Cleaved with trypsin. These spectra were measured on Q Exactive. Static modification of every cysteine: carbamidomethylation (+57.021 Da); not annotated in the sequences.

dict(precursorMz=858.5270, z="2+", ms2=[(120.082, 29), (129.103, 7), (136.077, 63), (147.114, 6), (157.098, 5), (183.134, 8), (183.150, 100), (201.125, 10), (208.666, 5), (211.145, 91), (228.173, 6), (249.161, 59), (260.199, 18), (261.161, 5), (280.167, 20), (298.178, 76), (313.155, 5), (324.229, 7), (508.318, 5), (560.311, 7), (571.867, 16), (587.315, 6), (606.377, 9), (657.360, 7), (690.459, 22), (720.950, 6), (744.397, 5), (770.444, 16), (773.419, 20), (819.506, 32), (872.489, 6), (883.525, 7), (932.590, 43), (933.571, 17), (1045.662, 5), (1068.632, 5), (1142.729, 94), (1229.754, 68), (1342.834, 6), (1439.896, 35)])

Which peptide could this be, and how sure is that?
YIPLSPILEGFIILK
ID confidence: 99%

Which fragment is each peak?
120.082 Imm-F, 129.103 y1-H2O, 136.077 Imm-Y, 147.114 y1, 183.150 int(IP-CO), 201.125 int(LS), 211.145 int(IP), 249.161 a2, 260.199 y2, 261.161 int(FI), 280.167 int(PLS-H2O), 298.178 int(PLS), 324.229 int(IPL), 508.318 int(PLSPI), 571.867 y10(2+), 606.377 y11-H2O(2+), 690.459 y6, 819.506 y7, 932.590 y8, 1045.662 y9, 1142.729 y10, 1229.754 y11, 1342.834 y12, 1439.896 y13

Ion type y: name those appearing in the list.
y1, y2, y6, y7, y8, y9, y10, y11, y12 and y13.

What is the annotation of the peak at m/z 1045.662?
What appears at m/z 1045.662 is y9, namely the last 9 residues (ILEGFIILK), charge 1+.

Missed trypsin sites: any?
No site was missed.